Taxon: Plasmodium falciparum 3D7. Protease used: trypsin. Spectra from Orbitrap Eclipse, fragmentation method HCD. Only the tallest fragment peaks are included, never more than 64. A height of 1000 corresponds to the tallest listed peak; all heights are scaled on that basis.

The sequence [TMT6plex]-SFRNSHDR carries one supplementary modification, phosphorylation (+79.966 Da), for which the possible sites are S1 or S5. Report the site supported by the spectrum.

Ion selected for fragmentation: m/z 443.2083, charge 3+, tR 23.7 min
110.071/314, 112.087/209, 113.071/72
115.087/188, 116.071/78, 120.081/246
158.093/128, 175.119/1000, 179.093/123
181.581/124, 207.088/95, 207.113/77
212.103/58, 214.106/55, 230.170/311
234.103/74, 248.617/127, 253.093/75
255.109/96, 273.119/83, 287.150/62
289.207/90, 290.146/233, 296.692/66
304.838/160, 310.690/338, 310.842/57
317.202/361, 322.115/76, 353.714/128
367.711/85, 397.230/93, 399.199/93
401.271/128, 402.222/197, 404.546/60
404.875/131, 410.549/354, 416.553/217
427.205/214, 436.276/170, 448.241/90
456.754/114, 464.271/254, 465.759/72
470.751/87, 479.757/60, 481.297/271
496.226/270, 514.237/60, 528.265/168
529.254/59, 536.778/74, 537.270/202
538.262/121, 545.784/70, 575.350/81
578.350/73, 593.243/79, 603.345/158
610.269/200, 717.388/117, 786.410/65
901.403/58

b3++ at 310.690, b1 at 317.202 and b2 at 464.271 can be explained by S5 but not by S1. With the modification at S5, the peptide reads [TMT6plex]-SFRNS[Phospho]HDR.

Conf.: near certain
Interpreted peaks: H immonium at 110.071; R-NH3 immonium at 112.087; F immonium at 120.081; y1-NH3 at 158.093; y1 at 175.119; y3++ at 214.106; cleaved tag at 230.170; y4-H3PO4++ at 248.617; int HD at 253.093; y2-NH3 at 273.119; a1 at 289.207; y2 at 290.146; b3++ at 310.690; b1 at 317.202; b4++ at 367.711; b5-H3PO4++ at 402.222; prec-H3PO4+++ at 410.549; y3 at 427.205; a2 at 436.276; b2 at 464.271; b6-H3PO4++ at 470.751; y4-H3PO4 at 496.226; b7-H3PO4++ at 528.265; b3-NH3 at 603.345; y5-H3PO4 at 610.269; b4-NH3 at 717.388